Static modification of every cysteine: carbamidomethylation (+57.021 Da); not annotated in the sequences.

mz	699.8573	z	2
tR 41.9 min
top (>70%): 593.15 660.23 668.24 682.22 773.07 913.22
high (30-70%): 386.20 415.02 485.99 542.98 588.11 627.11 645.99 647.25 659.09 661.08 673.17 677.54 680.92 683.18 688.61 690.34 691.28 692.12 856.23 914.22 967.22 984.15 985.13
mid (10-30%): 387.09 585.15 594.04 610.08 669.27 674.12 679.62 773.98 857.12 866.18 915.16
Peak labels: y5 (645.99) | y7 (856.23) | y8 (913.22) | b4 (415.02) | b5 (485.99) | b6 (542.98) | b9 (866.18) | b11^2 (585.15) | y7+i (857.12) | y8+i (914.22)
Match: ADEVAGPLLM(+15.99)RPN
Estimated probability: 70%
Competing matches: ADEVAGPLIM(+15.99)RPN (30%)
These differ only by I and L, which have the same mass.
Measured neutral mass: 1397.700 Da

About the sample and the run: Proteins were subjected to digestion with trypsin. Ion dissociation was performed by CID. Fragment masses are of low resolution, good to about 0.5 m/z.